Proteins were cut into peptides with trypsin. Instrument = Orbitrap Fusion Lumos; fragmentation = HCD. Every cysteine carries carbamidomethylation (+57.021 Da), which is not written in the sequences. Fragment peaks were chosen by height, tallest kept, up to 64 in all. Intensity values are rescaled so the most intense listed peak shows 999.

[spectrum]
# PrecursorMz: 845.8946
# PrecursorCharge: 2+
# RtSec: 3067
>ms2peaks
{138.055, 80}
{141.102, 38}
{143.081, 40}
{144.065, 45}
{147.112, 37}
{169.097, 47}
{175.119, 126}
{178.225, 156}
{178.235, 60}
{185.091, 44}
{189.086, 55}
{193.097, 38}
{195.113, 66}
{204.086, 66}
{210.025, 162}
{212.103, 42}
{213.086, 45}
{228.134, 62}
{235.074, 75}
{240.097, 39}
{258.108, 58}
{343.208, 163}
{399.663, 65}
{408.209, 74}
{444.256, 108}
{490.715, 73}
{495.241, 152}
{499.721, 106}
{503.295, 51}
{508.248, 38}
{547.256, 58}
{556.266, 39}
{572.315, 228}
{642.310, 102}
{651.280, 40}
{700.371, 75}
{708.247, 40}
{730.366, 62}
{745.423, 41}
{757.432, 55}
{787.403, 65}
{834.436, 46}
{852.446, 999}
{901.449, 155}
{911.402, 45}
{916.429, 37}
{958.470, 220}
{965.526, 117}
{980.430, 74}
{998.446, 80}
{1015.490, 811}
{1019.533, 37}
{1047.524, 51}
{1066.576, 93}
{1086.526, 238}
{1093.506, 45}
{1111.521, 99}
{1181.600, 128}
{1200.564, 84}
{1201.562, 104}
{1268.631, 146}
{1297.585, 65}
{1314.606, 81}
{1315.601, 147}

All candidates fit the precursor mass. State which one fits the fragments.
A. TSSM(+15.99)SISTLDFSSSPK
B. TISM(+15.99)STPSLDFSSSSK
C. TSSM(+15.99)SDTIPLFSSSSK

Answer: C
Matched b and y ions per candidate: 4 for A, 4 for B and 10 for C.

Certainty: 99%
Explained peaks: 147.112 (y1+) | 189.086 (b2+) | 258.108 (b3-H2O+) | 408.209 (y4+) | 495.241 (y5+) | 642.310 (y6+) | 708.247 (b7-H2O+) | 834.436 (y8-H2O+) | 852.446 (y8+) | 965.526 (y9+) | 1066.576 (y10+) | 1181.600 (y11+) | 1268.631 (y12+)